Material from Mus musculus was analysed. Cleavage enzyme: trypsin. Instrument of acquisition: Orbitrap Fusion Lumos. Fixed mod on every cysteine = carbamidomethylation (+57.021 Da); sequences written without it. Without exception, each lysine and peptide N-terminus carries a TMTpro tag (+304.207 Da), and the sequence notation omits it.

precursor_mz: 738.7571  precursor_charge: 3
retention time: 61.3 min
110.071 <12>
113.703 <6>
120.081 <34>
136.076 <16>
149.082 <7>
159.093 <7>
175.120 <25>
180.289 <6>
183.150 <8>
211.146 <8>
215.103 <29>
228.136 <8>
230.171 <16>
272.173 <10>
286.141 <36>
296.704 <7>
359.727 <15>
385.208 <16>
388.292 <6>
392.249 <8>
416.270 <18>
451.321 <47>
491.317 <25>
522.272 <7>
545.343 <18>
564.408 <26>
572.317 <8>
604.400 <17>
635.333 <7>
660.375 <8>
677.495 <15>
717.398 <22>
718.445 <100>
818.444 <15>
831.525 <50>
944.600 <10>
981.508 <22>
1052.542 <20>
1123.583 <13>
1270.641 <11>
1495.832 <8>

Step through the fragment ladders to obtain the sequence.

The 3+ precursor at m/z 738.7571 corresponds to a neutral mass of 2213.249 Da.

The y series goes from the C-terminus, and its starting value is water plus a proton (19.018):
y1 175.120: +156.102 = R
y(n) 545.343: +370.223 = a stretch that the mass alone does not identify
y(n) 660.375: +115.032 = D
y(n) 717.398: +57.023 = G
y(n) 818.444: +101.046 = T
y(n) 981.508: +163.064 = Y
y(n) 1052.542: +71.034 = A
y(n) 1123.583: +71.041 = A
y(n) 1270.641: +147.058 = F
From the last y ion to the intact peptide (MH+): 943.62 = a stretch that the mass alone does not identify

b series | from N-terminus | start H+ (1.007):
b1 392.249: +391.242 = S with the terminal +304.21
b2 491.317: +99.068 = V
b3 604.400: +113.083 = L/I
b4 718.445: +114.045 = N
b5 831.525: +113.080 = L/I
b6 944.600: +113.075 = L/I

That gives SVLNLLFAAYTGD(370.223 Da)R; these steps do not settle the rest. L stands for leucine or isoleucine, which have the same mass.

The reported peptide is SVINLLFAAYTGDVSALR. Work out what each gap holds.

370.223 Da is VSAL, whose residues add up to 370.222.
Whole peptide: calculated 2213.238 Da, measured 2213.249.

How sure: firm, 99%
Peak identities: {"y(1)": 175.12, "y(5)": 545.34, "y(6)": 660.38, "y(7)": 717.40, "y(8)": 818.44, "y(9)": 981.51, "y(10)": 1052.54, "y(11)": 1123.58, "y(12)": 1270.64, "b(1)": 392.25, "b(2)": 491.32, "b(3)": 604.40, "b(4)": 718.45, "b(5)": 831.53, "b(6)": 944.60, "internal DV": 215.10, "internal IN": 228.14, "immonium F": 120.08, "immonium Y": 136.08}